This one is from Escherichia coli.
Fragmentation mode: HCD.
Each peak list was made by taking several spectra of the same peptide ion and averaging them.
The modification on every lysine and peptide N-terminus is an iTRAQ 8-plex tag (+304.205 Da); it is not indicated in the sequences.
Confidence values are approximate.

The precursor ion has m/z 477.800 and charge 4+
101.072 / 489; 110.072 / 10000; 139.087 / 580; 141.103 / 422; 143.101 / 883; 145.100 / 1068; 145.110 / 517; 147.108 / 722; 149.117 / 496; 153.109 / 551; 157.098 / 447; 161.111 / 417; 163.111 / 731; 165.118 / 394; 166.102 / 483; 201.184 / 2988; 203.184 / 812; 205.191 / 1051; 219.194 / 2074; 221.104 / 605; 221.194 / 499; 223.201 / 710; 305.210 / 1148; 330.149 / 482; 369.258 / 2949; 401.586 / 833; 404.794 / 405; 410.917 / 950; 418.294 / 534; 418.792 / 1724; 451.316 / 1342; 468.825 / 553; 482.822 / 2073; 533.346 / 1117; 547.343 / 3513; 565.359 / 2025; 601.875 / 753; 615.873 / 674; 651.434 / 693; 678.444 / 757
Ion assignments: imm. Q = 101.072, imm. H = 110.072, whole tag = 305.210, b1²⁺ = 369.258, b5³⁺ = 410.917, b2²⁺ = 418.792, y1 = 451.316, b3²⁺ = 482.822, b4²⁺ = 547.343, y2 = 565.359, b5²⁺ = 615.873, y3 = 678.444
Top hit: KVQEHLNK, probability 99%
Modifications: only the fixed ones; Chemical formula: C64[13C]21H146N23[15N]3O22; Calculated monoisotopic mass: 1907.1721 Da; Intensity explained: 56%; Bond coverage: 7 of 7; Stretches of unproven order: none